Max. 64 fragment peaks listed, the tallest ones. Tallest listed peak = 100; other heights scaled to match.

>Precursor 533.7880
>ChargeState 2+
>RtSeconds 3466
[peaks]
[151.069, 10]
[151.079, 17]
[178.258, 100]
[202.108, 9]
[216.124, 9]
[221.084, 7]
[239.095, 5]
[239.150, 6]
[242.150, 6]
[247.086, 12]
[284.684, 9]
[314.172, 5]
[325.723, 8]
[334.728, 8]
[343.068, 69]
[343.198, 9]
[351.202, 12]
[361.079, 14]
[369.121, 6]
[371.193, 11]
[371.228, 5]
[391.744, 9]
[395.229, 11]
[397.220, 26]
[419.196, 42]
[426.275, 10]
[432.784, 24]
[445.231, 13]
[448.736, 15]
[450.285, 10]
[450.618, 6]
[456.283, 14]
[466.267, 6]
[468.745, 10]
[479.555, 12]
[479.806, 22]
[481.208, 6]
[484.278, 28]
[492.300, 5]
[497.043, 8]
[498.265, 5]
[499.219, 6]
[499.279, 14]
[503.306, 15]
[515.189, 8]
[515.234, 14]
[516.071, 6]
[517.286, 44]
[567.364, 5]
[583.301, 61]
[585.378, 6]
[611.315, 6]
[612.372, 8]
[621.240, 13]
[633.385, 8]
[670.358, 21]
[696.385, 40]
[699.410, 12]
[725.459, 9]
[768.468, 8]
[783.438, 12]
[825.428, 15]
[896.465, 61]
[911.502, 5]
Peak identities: y3 397.22, y4 583.30, y5 696.39, y6 825.43, y7 896.47, y7^2 448.74, y8^2 498.27, b3 242.15, b4 371.19, b5 484.28, b6 670.36, b7 783.44, b8 911.50, b5-H2O 466.27, a4 343.20, a5 456.28, internal-AEL 314.17
Putative IDs:
1) AVAELWLQH [0.99]
Formula: C50H75N13O13; Monoisotopic mass: 1065.5607 Da; Share of listed intensity explained: 34%; Bond coverage: 8 of 8; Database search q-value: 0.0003; Taxon: Homo sapiens

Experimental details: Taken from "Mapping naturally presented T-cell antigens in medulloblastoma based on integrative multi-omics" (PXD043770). The material is from Homo sapiens. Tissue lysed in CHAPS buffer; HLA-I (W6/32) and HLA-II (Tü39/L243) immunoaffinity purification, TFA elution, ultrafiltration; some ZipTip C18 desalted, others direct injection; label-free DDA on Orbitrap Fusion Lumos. Sample details: material: brain tumor tissue; clinical group: medulloblastoma; extract: HLA class I immunoprecipitation (W6/32). These are peptides measured without any protease digest. For these measurements the instrument was Orbitrap Fusion Lumos and fragmentation was done by CID.